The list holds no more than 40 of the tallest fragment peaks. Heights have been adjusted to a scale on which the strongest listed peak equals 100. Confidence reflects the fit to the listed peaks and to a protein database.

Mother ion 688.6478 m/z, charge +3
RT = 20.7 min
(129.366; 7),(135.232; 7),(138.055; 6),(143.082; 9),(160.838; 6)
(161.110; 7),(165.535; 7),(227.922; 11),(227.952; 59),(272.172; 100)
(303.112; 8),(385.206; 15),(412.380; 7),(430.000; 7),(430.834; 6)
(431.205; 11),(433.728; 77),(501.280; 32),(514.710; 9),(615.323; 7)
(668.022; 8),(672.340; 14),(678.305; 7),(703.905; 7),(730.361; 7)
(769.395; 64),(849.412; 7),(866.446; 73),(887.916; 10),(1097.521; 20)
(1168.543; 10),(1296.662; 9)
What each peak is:
| m/z | ion |
|---|---|
| 433.728 | y9^2 |
| 866.446 | y9 |
| 769.395 | y8 |
| 501.280 | y5 |
| 1097.521 | y11 |
| 385.206 | y8^2 |
| 672.340 | y7 |
| 887.916 | y17^2 |
| 1168.543 | y12 |
| 1296.662 | y13 |
| 143.082 | b2 |
| 303.112 | internal-AGC[+71.0371] |
| 849.412 | y9-NH3 |
| 615.323 | y6 |
| 730.361 | y14^2 |
First choice: AAM[+15.9949]GEEYKAGC[+71.0371]PPGNPTAGR
Estimated confidence: 0.75

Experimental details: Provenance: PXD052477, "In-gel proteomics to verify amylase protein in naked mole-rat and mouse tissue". Species listed for the study: Mus musculus and Heterocephalus glaber. Sample conditions: extract: in-gel tryptic digest. The peptides come from proteins digested with trypsin. The instrument in this experiment was Orbitrap Exploris 480; ions were fragmented by HCD.